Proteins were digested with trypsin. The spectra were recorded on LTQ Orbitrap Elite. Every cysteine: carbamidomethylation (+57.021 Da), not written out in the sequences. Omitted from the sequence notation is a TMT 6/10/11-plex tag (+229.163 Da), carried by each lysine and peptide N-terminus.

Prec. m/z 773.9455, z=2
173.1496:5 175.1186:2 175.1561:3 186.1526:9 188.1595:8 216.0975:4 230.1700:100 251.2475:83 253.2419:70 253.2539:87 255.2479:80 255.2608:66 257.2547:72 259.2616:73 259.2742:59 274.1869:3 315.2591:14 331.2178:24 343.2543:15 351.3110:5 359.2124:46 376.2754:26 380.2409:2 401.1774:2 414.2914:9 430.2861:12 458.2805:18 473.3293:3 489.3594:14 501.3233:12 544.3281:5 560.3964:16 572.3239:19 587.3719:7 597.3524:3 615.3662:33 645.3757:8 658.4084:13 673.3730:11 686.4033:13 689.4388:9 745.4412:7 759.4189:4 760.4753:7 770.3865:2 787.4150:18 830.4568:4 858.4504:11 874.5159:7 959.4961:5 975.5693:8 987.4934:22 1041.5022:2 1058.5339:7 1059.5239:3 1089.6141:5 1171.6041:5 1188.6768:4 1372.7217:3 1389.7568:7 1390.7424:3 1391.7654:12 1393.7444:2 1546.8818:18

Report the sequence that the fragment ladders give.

A neutral mass of 1545.876 Da follows from the precursor at m/z 773.9455 with charge 2+.

y ladder, starting at 19.018 for water plus a proton, read from the C-terminus:
y1 376.2754: +357.2576 = K(+229.16)
y2 489.3594: +113.0840 = L/I
y3 560.3964: +71.0370 = A
y4 689.4388: +129.0424 = E
y5 760.4753: +71.0365 = A
y6 874.5159: +114.0406 = N
y7 975.5693: +101.0534 = T
y8 1089.6141: +114.0448 = N
y9 1188.6768: +99.0627 = V
Gap between the last y ion and the whole peptide (MH+): 358.21 = E with the terminal +229.16

The b series is read from the N-terminus and starts from a proton (1.007):
b1 359.2124: +358.2051 = E with the terminal +229.16
b2 458.2805: +99.0681 = V
b3 572.3239: +114.0434 = N
b4 673.3730: +101.0491 = T
b5 787.4150: +114.0420 = N
b6 858.4504: +71.0354 = A
b7 987.4934: +129.0430 = E
b8 1058.5339: +71.0405 = A
b9 1171.6041: +113.0702 = L/I
Last b ion to MH+ minus water: 357.27 = K(+229.16)

Match: EVNTNAEALK, calculated mass 1545.877 Da. The masses do not tell L from I, so that choice is not read from the ladders.

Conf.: 99%
Ions assigned:
230.1700: intact tag
331.2178: a1
359.2124: b1
376.2754: y1
401.1774: internal NTNA
430.2861: a2
458.2805: b2
489.3594: y2
544.3281: a3
560.3964: y3
572.3239: b3
645.3757: a4
673.3730: b4
689.4388: y4
759.4189: a5
760.4753: y5
770.3865: b5-NH3
787.4150: b5
830.4568: a6
858.4504: b6
874.5159: y6
959.4961: a7
975.5693: y7
987.4934: b7
1041.5022: b8-NH3
1058.5339: b8
1089.6141: y8
1171.6041: b9
1188.6768: y9
1546.8818: p